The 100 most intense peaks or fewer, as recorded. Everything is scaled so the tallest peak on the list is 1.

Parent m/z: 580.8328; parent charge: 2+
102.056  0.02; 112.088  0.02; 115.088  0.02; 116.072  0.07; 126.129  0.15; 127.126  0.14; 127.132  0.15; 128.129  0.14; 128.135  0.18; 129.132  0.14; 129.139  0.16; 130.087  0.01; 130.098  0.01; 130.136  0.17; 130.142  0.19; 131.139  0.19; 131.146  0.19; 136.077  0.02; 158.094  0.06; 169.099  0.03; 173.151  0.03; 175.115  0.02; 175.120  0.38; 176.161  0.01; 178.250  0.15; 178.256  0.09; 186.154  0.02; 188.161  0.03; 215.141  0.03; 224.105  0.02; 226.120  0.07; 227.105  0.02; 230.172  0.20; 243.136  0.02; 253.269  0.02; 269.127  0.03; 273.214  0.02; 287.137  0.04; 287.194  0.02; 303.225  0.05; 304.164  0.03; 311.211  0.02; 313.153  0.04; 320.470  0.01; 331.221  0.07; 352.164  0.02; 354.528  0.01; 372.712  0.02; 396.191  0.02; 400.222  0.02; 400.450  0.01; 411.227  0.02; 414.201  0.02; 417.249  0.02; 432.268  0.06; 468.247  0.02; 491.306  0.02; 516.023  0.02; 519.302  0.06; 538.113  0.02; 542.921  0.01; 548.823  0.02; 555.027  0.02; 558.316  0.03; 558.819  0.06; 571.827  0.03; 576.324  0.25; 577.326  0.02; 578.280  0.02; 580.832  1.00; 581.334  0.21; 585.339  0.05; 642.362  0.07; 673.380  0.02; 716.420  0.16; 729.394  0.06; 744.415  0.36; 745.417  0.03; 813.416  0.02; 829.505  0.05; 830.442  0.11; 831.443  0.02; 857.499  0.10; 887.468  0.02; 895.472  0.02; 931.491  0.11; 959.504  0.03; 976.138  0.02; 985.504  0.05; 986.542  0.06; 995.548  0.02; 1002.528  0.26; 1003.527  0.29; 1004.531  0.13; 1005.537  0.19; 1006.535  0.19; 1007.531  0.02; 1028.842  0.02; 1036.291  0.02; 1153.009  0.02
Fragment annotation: 580.832 p^2+, 175.120 y1, 744.415 b6, 576.324 b4, 581.334 p^2+ 13C, 230.172 tag ion, 130.142 reporter, 131.139 reporter, 131.146 reporter, 128.135 reporter, 130.136 reporter, 129.139 reporter, 716.420 a6, 127.132 reporter, 126.129 reporter, 129.132 reporter, 128.129 reporter, 127.126 reporter, 830.442 y8, 857.499 b7, 331.221 b1, 226.120 internal-GPA, 642.362 y6, 519.302 b3, 158.094 y1-NH3, 986.542 b8, 432.268 b2, 729.394 y7, 303.225 a1, 829.505 a7, 585.339 y5, 287.137 y2-NH3, 313.153 internal-SGPA, 571.827 p-H2O^2+, 745.417 b6 13C, 169.099 internal-PA, 558.316 b4-H2O, 304.164 y2, 215.141 internal-IE-CO, 491.306 a3, 673.380 b5, 112.088 imm R-NH3, 243.136 internal-IE, 411.227 internal-PAIE, 417.249 y3, 400.222 y3-NH3, 831.443 y8 13C, 813.416 y8-NH3, 102.056 imm E, 577.326 b4 13C
Candidates:
- (tmt)-TTSGPAIER: 99%
Modified residues: a TMT 6/10/11-plex tag on the N-terminus; Elemental formula: C46[13C]4H86N13[15N]O17; Explained intensity: 71%; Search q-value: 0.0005; Source protein: Holliday junction branch migration complex subunit RuvB (ruvB, B8FQV5); Species: Desulfitobacterium hafniense; Measured neutral mass: 1159.651 Da

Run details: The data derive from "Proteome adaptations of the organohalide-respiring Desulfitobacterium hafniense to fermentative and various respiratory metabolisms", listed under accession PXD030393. The origin of the sample is Desulfitobacterium hafniense DCB-2. Sample conditions: strain: DCB-2; material: cells; extract: OFF-Gel peptide fraction; fraction: 06. Enzyme used for proteolysis: trypsin. Spectra were acquired by HCD fragmentation; the instrument was Orbitrap Fusion Lumos.